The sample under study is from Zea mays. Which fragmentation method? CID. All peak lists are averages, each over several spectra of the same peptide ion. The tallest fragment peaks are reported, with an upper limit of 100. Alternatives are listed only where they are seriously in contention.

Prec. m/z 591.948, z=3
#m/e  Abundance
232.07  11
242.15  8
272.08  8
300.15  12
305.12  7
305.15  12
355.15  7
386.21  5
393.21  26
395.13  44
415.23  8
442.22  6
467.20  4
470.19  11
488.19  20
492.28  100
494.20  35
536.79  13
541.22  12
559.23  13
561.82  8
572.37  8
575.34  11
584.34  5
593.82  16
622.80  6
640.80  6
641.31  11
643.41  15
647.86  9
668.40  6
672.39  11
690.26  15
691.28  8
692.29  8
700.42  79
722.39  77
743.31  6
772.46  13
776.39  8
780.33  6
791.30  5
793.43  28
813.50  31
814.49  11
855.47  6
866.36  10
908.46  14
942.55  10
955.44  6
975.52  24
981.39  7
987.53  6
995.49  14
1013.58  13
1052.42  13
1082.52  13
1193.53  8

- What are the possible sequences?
    AC(cam)YVPTSSDAMVVAFR (99%)

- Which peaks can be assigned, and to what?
  492.28 [y4+], 722.39 [y6+], 395.13 [b3+], 494.20 [b4+], 793.43 [y7+], 393.21 [y3+], 488.19 [internal PTSSD], 995.49 [y9+], 908.46 [y8+], 559.23 [internal PTSSDA], 1082.52 [y10+], 1052.42 [b10+], 305.15 [y2-NH3+], 232.07 [b2+], 866.36 [b8+], 692.29 [b6+], 776.39 [y7-NH3+], 981.39 [b9+], 640.80 [y12++]

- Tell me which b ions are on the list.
  b2, b3, b4, b6, b8, b9 and b10.